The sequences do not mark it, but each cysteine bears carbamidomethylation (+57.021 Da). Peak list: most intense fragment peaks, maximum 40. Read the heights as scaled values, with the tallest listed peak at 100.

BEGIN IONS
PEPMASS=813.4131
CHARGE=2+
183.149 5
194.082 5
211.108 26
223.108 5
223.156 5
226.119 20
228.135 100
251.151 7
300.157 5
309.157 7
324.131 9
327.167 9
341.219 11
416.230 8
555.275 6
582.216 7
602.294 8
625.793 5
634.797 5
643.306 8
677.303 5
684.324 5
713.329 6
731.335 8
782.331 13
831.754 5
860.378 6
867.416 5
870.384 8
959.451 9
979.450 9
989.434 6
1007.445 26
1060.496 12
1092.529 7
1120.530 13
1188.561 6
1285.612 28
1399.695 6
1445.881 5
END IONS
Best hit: VQLPQTVEEGEHIF
P(correct): 0.99
Formula: C73H112N18O24
Calculated monoisotopic mass: 1624.8097 Da
Explained intensity: 69%
Bond coverage: 9 of 13
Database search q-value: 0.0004
Protein: Fucose-specific lectin (CELE_F52E4.5, Q20675)
Residues: 295-308
Precursor neutral mass: 1624.812 Da
Order not shown by the fragments: V1-Q2, G10-E11, H12-F14
Peaks accounted for: 228.135 is b2, 1285.612 is y11, 211.108 is b2-NH3, 226.119 is PQ internal, 1060.496 is y9, 341.219 is b3, 959.451 is y8, 327.167 is PQT internal, 324.131 is GEH internal, 643.306 is y11++, 602.294 is y5, 416.230 is y3, 731.335 is y6, 251.151 is HI internal, 309.157 is PQT-H2O internal, 713.329 is y6-H2O, 860.378 is y7, 555.275 is PQTVE internal, 1188.561 is y10, 634.797 is y11-NH3++, 684.324 is PQTVEE internal, 223.156 is HI-CO internal

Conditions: Sampled organism(s): Caenorhabditis elegans. Conditions of this sample: strain: syp-4::ha(ie29); gfp::cosa-1(meIs8); genotype: HA-tagged SYP-4, GFP-tagged COSA-1; material: meiotic nuclei from germline; time: young adult (48 hours after L1); medium: peptone-enriched nematode growth medium with E. coli OP50; treatment: bait: anti-HA antibody (SYP-4::HA); extract: anti-HA immunoprecipitation, in-gel digestion. The proteins underwent chymotrypsin digestion.